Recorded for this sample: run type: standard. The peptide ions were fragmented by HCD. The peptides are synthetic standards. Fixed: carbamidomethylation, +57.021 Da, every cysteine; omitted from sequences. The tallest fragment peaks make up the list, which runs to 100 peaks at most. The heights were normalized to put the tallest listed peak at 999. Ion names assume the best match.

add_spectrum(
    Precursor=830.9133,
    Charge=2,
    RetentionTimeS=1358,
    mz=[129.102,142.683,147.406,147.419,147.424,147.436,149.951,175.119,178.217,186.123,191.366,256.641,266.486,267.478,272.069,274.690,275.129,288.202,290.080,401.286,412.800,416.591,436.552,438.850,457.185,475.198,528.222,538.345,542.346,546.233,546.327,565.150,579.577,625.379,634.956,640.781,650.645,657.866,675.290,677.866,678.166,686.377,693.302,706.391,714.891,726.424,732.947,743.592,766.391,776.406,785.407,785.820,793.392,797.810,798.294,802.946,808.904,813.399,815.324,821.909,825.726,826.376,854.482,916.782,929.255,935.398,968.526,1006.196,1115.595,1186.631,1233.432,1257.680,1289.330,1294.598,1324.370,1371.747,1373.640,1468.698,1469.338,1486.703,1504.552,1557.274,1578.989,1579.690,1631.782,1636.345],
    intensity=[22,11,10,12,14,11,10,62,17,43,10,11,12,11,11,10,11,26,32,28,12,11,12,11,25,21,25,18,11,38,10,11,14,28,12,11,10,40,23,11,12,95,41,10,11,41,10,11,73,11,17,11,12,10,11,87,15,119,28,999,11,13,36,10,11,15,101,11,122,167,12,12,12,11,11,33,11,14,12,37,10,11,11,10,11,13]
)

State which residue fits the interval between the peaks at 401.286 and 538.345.
It works out to 137.059, which fits histidine (H) (residue mass 137.059).

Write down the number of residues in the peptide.
14 residues in total.

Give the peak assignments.
* 175.119 = y1 +R
* 288.202 = y2 +I
* 401.286 = y3 +L
* 538.345 = y4 +H
* 625.379 = y5 +S
* 726.424 = y6 +T
* 854.482 = y7 +Q
* 968.526 = y8 +N
* 1115.595 = y9 +F
* 1186.631 = y10 +A
* 657.866 = y11^2+ +K
* 1371.747 = y12 +G
* 686.377 = y12^2+
* 766.391 = y13^2+ +C
* 290.080 = b2 +EC
* 475.198 = b4 +GK
* 546.233 = b5 +A
* 693.302 = b6 +F
* 935.398 = b8 +NQ
* 1486.703 = b13
* 677.866 = y12-NH3^2+
* 272.069 = b2-H2O
* 457.185 = b4-H2O
* 528.222 = b5-H2O
* 675.290 = b6-H2O
* 1468.698 = b13-H2O
* 821.909 = precursor-H2O^2+
* 186.123 = int GK

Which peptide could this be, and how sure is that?
ECGKAFNQTSHLIR [near certain, 99%]

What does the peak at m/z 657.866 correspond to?
Peak m/z 657.866 -> y11^2+: the last 11 residues (KAFNQTSHLIR), charge 2+.